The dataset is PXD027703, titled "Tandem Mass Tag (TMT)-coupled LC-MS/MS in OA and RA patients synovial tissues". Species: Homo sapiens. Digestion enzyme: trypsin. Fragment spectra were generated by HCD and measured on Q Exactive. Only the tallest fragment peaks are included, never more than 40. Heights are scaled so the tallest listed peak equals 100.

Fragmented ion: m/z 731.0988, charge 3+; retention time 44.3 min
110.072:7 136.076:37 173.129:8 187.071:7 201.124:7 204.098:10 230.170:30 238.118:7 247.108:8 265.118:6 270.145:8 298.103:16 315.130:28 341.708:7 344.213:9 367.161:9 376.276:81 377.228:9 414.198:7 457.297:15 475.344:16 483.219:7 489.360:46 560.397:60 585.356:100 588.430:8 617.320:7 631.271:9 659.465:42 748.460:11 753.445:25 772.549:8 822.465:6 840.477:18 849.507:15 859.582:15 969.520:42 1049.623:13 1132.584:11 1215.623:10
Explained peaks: 136.076: immonium Y, 173.129: TV-CO internal, 201.124: TV internal, 230.170: whole tag, 247.108: YT-H2O internal, 265.118: YT internal, 344.213: b1+, 376.276: y1+, 457.297: b2+, 489.360: y2+, 560.397: y3+, 585.356: b3+, 659.465: y4+, 753.445: b5+, 772.549: y5+, 822.465: b6-H2O+, 840.477: b6+, 859.582: y6+, 969.520: b7+, 1132.584: b8+, 1215.623: b9-H2O+
Best candidate: [TMT6plex]-NLQPASEYTVSLVAIK[TMT6plex]
Confidence: 99%
Formula: C94[13C]8H169N21[15N]2O29
Theoretical neutral mass: 2190.2666 Da
Matched intensity: 74%
Bond coverage: 13 of 15
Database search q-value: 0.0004
Residues the ladder does not order: P4-A5, T9-V10